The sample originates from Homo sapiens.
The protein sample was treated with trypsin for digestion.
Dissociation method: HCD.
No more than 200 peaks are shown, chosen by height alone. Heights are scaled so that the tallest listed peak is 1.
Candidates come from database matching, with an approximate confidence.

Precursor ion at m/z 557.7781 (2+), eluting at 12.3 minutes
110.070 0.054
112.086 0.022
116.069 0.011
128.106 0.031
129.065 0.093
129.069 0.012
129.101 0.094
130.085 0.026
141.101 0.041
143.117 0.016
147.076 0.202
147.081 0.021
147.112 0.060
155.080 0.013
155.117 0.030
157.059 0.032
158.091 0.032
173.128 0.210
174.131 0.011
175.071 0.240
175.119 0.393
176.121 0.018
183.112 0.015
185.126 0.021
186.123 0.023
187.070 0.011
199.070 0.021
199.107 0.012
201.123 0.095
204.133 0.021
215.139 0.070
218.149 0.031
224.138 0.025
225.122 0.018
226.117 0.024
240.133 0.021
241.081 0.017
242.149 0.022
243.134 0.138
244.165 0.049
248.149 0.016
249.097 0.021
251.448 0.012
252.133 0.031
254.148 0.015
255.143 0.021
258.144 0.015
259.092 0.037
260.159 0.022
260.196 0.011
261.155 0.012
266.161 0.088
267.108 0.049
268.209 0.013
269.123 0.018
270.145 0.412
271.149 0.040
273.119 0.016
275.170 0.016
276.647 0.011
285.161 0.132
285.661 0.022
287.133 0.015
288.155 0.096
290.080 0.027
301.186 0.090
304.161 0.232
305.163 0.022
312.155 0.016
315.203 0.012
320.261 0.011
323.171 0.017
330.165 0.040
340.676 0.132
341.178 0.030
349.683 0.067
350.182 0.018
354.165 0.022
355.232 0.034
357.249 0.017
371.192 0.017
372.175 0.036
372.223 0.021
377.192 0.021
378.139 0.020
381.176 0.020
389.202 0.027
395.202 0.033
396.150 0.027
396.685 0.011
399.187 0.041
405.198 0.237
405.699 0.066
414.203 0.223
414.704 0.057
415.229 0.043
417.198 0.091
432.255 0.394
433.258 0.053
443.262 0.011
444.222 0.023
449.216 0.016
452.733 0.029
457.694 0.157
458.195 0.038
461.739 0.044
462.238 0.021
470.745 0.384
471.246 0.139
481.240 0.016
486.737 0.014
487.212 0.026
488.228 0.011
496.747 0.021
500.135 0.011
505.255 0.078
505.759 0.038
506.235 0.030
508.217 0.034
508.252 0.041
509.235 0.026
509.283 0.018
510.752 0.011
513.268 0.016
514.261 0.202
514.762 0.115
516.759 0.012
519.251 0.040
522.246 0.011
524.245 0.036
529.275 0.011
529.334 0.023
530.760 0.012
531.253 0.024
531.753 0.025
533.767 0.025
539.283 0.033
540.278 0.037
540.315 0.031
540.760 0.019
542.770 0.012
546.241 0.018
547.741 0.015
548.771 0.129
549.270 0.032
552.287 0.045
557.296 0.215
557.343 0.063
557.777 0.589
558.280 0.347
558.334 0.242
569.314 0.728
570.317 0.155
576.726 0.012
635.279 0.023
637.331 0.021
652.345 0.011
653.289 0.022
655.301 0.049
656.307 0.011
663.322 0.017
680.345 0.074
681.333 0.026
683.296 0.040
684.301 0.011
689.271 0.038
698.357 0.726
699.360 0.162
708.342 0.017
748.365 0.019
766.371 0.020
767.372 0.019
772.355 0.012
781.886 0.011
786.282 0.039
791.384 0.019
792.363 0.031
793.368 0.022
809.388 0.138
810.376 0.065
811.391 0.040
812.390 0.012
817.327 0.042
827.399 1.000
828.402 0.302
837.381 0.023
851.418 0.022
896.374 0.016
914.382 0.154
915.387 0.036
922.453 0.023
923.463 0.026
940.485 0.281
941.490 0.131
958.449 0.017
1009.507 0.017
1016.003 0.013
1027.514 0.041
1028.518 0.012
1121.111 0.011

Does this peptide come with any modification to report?
No, nothing to report.

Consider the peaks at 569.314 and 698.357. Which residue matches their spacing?
Gap 129.043: glutamate (E), residue mass 129.043.

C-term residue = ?
Arginine, written R.

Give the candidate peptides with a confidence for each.
SSLEEHKER (very strong, 99%)

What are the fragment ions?
110.070 → H immonium
112.086 → R-NH3 immonium
147.076 → a2
157.059 → b2-H2O
158.091 → y1-NH3
173.128 → SL-CO internal
174.131 → SL-CO internal+i
175.071 → b2
175.119 → y1
176.121 → y1+i
183.112 → SL-H2O internal
201.123 → SL internal
215.139 → LE-CO internal
225.122 → LE-H2O internal
240.133 → KE-H2O internal
241.081 → EE-H2O internal
243.134 → LE internal
249.097 → EH-H2O internal
258.144 → KE internal
259.092 → EE internal
260.159 → a3
266.161 → HK internal
267.108 → EH internal
270.145 → b3-H2O
271.149 → b3-H2O+i
276.647 → y4-NH3^2
285.161 → y4^2
285.661 → y4^2+i
287.133 → y2-NH3
288.155 → b3
304.161 → y2
305.163 → y2+i
312.155 → SLE-H2O internal
330.165 → SLE internal
340.676 → y5-H2O^2
341.178 → y5-H2O^2+i
349.683 → y5^2
350.182 → y5^2+i
354.165 → LEE-H2O internal
372.175 → LEE internal
377.192 → EHK-H2O internal
378.139 → EEH-H2O internal
389.202 → a4
395.202 → EHK internal
396.150 → EEH internal
399.187 → b4-H2O
405.198 → y6-H2O^2
405.699 → y6-H2O^2+i
414.203 → y6^2
414.704 → y6^2+i
415.229 → y3-NH3
417.198 → b4
432.255 → y3
433.258 → y3+i
461.739 → y7-H2O^2
462.238 → y7-H2O^2+i
470.745 → y7^2
471.246 → y7^2+i
505.255 → y8-H2O^2
505.759 → y8-H2O^2+i
509.235 → LEEH internal
514.261 → y8^2
514.762 → y8^2+i
524.245 → EEHK internal
546.241 → b5
548.771 → precursor-H2O^2
549.270 → precursor-H2O^2+i
552.287 → y4-NH3
557.777 → precursor^2
558.280 → precursor^2+i
569.314 → y4
570.317 → y4+i
655.301 → a6
656.307 → a6+i
680.345 → y5-H2O
681.333 → y5-NH3
683.296 → b6
684.301 → b6+i
698.357 → y5
699.360 → y5+i
809.388 → y6-H2O
810.376 → y6-NH3
811.391 → b7
812.390 → b7+i
827.399 → y6
828.402 → y6+i
923.463 → y7-NH3
940.485 → y7
941.490 → y7+i
1009.507 → y8-H2O
1027.514 → y8
1028.518 → y8+i

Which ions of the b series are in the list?
b2, b3, b4, b5, b6 and b7.

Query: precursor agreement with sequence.
The expected m/z is 557.7780, making the error +0.2 ppm.